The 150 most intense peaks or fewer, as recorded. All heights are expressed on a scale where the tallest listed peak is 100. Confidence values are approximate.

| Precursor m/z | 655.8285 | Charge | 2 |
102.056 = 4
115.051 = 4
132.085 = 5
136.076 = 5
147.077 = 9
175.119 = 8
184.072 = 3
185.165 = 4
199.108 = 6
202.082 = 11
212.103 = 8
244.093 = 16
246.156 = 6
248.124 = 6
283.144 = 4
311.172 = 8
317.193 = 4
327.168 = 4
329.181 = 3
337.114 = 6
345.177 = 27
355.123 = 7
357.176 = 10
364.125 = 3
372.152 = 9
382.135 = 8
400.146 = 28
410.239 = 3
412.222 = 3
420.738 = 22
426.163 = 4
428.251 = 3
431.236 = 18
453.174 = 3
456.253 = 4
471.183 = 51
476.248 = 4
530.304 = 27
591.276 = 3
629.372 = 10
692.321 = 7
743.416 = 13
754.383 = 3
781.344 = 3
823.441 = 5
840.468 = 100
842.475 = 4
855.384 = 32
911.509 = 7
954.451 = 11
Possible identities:
- (pyro)-QSSNAPNVVNAAR (0.99)
Modified residues: cyclisation to pyroglutamate on the N-terminus | Elemental formula: C53H87N19O20 | Error: +3.8 ppm | Intensity explained: 65% | Bond coverage: 9 of 12 | Species: Mus musculus | Order not fixed by the main ion series: Q1-N4
Assigned peaks: y1 (175.12), int. SN-H2O (184.07), int. SN (202.08), int. PN (212.10), y2 (246.16), int. PNV (311.17), y3 (317.19), a4 (372.15), b4-H2O (382.14), b4 (400.15), int. PNVV (410.24), y8-NH3^2 (412.22), y8^2 (420.74), y4 (431.24), b5-H2O (453.17), y9^2 (456.25), b5 (471.18), y5 (530.30), y6 (629.37), y7 (743.42), b8 (781.34), y8-NH3 (823.44), y8 (840.47), y9 (911.51)

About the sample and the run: Organism of origin: Mus musculus. Experimental condition: material: brain. enzyme=trypsin. The mass spectrometer was Q Exactive.